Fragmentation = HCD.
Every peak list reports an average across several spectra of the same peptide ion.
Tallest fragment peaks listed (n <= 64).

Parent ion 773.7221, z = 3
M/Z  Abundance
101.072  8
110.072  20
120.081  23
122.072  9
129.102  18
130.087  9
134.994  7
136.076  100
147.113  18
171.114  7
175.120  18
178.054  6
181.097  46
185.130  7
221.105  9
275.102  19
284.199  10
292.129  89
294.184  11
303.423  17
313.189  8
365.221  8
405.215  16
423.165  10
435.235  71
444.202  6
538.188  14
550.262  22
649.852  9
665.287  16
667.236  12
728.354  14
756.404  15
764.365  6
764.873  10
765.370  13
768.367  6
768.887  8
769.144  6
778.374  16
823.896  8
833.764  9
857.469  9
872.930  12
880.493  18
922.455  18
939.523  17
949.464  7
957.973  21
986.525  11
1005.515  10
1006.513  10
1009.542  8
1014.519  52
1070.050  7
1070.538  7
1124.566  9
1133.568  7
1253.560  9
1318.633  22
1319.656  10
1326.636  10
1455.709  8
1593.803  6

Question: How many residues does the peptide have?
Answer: It contains 19 residues.

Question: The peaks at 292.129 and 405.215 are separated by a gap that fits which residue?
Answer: The separation is 113.086, consistent with leucine or isoleucine (L/I) at residue mass 113.084.

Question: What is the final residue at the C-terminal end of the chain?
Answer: Arginine, symbol R.

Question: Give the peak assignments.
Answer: 175.120 [y1], 435.235 [y3], 550.262 [y4], 665.287 [y5], 778.374 [y6], 1005.515 [y8], 1133.568 [y9], 1318.633 [y11], 1455.709 [y12], 728.354 [y12^2], 872.930 [y14^2], 922.455 [y15^2], 957.973 [y16^2], 1014.519 [y17^2], 292.129 [b2], 405.215 [b3], 949.464 [y16-17^2], 1070.050 [y18-17^2], 275.102 [b2-17], 171.114 [internal AV], 185.130 [internal LA], 284.199 [internal LAV], 313.189 [internal QLA], 101.072 [Q immonium], 110.072 [H immonium], 136.076 [Y immonium], 1006.513 [y8+i], 1070.538 [y18-17^2+i], 1319.656 [y11+i]

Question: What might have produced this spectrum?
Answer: YQLAVVW[Trp->Kynurenin]HGQQNLIDDPYR, secure

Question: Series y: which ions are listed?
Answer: y1, y3, y4, y5, y6, y8, y9, y11, y12, y14, y15, y16 and y17.

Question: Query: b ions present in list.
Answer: b2 and b3.

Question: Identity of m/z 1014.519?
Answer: The ion y17^2 accounts for m/z 1014.519: the last 17 residues (LAVVWHGQQNLIDDPYR), charge 2+.

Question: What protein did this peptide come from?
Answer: 1,4-alpha-glucan branching enzyme GlgB (glgB, P07762), residues 82 to 100.